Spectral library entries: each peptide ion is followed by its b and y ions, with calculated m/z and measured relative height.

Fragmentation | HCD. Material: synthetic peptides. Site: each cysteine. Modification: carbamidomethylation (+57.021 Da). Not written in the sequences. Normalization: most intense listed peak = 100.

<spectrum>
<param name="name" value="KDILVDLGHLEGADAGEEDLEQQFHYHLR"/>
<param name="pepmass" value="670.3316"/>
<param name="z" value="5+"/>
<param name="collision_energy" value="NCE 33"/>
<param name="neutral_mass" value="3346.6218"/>
<mass_to_charge>175.119 244.129 288.203 357.213 363.196 425.262 496.282 564.789 588.325 629.310 645.856 681.375 684.393 685.852 725.384 738.888 743.365 774.407 807.887 872.453 1000.511</mass_to_charge>
<rel_int>100 59 37 33 23 76 25 37 95 72 36 30 18 48 88 90 64 25 30 61 37</rel_int>
<assignment>"y1" "b2" "y2" "b3" "y5^2" "y3" "b9^2" "y8^2" "y4" "y9^2" "b12^2" "b13^2" "b6" "y10^2" "y5" "b14^2" "y11^2" "b15^2" "y12^2" "y6" "y7"</assignment>
</spectrum>

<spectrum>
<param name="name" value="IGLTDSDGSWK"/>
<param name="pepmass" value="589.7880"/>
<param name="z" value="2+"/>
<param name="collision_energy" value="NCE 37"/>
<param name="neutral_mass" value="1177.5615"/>
<mass_to_charge>147.113 171.113 284.197 333.192 420.224 477.246 592.273 679.305 794.332 895.379 1008.463 1065.485</mass_to_charge>
<rel_int>77 100 14 86 24 86 18 69 61 95 15 81</rel_int>
<assignment>"y1" "b2" "b3" "y2" "y3" "y4" "y5" "y6" "y7" "y8" "y9" "y10"</assignment>
</spectrum>

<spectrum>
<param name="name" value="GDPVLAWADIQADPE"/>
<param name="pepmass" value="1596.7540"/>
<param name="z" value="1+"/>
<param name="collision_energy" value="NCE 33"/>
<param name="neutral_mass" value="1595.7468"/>
<mass_to_charge>245.113 270.108 369.177 482.261 553.298 739.377 810.414 925.441</mass_to_charge>
<rel_int>17 16 25 44 100 51 27 16</rel_int>
<assignment>"y2" "b3" "b4" "b5" "b6" "b7" "b8" "b9"</assignment>
</spectrum>

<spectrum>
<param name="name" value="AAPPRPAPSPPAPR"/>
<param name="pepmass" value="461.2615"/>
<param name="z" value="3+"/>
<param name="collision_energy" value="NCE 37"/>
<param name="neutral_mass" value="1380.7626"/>
<mass_to_charge>143.081 175.119 220.634 240.134 269.161 272.172 337.187 361.203 423.235 440.262 445.248 493.288 523.299 537.314 571.825 590.341 620.352 624.346 655.870 661.378 721.399 792.436 845.463 889.489 1142.643</mass_to_charge>
<rel_int>19 13 7 2 28 10 1 3 4 94 1 1 9 42 64 3 100 11 2 4 9 2 4 38 1</rel_int>
<assignment>"b2" "y1" "y4^2" "b3" "y5^2" "y2" "b4" "y7^2" "b9^2" "y4" "y9^2" "b5" "y10^2" "y5" "y11^2" "b6" "y12^2" "y6" "y13^2" "b7" "y7" "y8" "b9" "y9" "y11"</assignment>
</spectrum>